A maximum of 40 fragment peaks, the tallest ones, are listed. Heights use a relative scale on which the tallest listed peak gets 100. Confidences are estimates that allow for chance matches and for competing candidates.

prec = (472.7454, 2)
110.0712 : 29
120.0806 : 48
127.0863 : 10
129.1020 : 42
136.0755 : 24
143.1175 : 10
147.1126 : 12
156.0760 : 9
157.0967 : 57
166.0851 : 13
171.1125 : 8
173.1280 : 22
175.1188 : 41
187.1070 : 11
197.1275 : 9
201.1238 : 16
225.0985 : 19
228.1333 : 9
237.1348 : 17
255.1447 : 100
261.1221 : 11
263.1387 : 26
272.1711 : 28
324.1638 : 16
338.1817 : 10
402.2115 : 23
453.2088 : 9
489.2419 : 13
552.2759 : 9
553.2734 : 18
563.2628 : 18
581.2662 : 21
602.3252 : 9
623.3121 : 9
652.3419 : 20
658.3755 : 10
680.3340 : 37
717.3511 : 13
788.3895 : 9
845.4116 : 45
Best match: VGADLSHVF
ID confidence: high, 99%
Error: -0.1 ppm | Explained intensity: 55% | From protein: ATP-dependent (S)-NAD(P)H-hydrate dehydratase (NAXD, Q8IW45) | Residues: 99-107 | Peptide ends: one end was not made by the enzyme | Residues whose order the peaks leave open: none
Explained peaks: 110.0712 immonium H; 120.0806 immonium F; 129.1020 a2; 157.0967 b2; 166.0851 y1; 173.1280 int(LS-CO); 201.1238 int(LS); 225.0985 int(SH); 228.1333 b3; 237.1348 int(HV); 324.1638 int(SHV); 338.1817 int(LSH); 402.2115 y3; 453.2088 int(DLSH); 489.2419 y4; 602.3252 y5; 652.3419 a7; 680.3340 b7; 717.3511 y6; 788.3895 y7; 845.4116 y8

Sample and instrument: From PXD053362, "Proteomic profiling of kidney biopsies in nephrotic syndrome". This sample is of Homo sapiens origin. The sample: material: laser-microdissected kidney biopsy tissue (FFPE); clinical group: idiopathic nephrotic syndrome. Protein digestion was performed with trypsin. MS instrument: Orbitrap Exploris 480 | fragmentation: HCD.